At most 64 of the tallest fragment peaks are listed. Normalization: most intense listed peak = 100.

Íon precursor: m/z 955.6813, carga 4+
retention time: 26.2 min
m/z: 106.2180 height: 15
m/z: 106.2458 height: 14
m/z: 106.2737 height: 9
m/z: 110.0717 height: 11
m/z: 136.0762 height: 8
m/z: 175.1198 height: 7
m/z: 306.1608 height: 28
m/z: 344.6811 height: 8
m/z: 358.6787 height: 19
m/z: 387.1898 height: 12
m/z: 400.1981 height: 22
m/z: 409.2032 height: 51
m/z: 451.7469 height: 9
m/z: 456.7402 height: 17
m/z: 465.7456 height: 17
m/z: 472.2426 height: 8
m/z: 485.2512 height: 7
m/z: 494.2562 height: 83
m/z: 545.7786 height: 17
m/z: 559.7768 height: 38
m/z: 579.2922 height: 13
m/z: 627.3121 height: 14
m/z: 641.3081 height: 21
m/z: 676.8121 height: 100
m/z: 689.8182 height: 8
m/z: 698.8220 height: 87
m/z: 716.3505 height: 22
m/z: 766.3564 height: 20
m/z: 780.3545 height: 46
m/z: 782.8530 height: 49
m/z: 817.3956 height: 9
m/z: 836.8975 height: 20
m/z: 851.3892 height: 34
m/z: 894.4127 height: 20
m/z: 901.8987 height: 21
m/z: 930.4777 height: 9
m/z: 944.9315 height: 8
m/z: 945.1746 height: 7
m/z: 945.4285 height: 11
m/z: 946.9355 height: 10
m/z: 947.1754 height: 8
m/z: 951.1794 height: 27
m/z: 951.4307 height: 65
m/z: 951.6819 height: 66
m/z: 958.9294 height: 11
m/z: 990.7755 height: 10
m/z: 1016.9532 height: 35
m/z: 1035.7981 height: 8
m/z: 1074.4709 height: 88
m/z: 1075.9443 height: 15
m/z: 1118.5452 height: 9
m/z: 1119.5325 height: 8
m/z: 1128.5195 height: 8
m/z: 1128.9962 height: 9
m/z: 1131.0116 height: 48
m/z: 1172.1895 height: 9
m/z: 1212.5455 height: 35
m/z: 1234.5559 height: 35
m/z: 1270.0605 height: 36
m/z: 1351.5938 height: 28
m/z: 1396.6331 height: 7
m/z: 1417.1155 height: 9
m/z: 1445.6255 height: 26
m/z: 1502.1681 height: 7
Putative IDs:
1. SRYTAHTLGMYDYLDETTHPDTREDVSTEEMR (prob. 0.99)
Modifications: none
Formula: C160H243N45O60S2
Monoisotopic mass: 3818.6788 Da
Bonds covered: 18 of 31
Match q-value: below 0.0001
From protein: SEC-C motif domain protein (DVU_0242, Q72FH1)
Residues: 35-66
Protein's organism: Nitratidesulfovibrio vulgaris
Order taken from the database: S1-A5, T18-H19, P20-D21, T22-D25, V26-E30
Peak labels:
110.0717  imm(H)
136.0762  imm(Y)
175.1198  y1
306.1608  y2
358.6787  b6 2+
400.1981  b7-H2O 2+
409.2032  b7 2+
456.7402  b8-H2O 2+
465.7456  b8 2+
485.2512  b9-H2O 2+
494.2562  b9 2+
559.7768  b10 2+
579.2922  b5
641.3081  b11 2+
676.8121  y11 2+
689.8182  b12-H2O 2+
698.8220  b12 2+
716.3505  b6
780.3545  b13 2+
782.8530  y13 2+
817.3956  b7
836.8975  b14 2+
851.3892  y7
894.4127  b15 2+
901.8987  y15 2+
930.4777  b8
951.1794  parent-H2O 4+
951.4307  parent-NH3 4+
951.6819  parent-NH3 4+ iso1
958.9294  b16 2+
1016.9532  y17 2+
1074.4709  y18 2+
1118.5452  b10
1128.5195  b19 2+
1131.0116  y19 2+
1172.1895  b30 3+
1212.5455  y20 2+
1234.5559  b21 2+
1270.0605  y21 2+
1351.5938  y22 2+
1396.6331  b12
1417.1155  y23 2+
1445.6255  y24 2+
1502.1681  y25 2+

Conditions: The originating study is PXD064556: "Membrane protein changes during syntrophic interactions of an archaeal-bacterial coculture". Species listed for the study: Nitratidesulfovibrio vulgaris str. Hildenborough and Methanococcus maripaludis S2. The sample: material: whole cells; medium: CCMA medium, anaerobic, 37 °C; time: stationary phase. Peptides were produced with trypsin as the protease. The peptide ions were fragmented by HCD; the mass spectrometer was Orbitrap Exploris 480.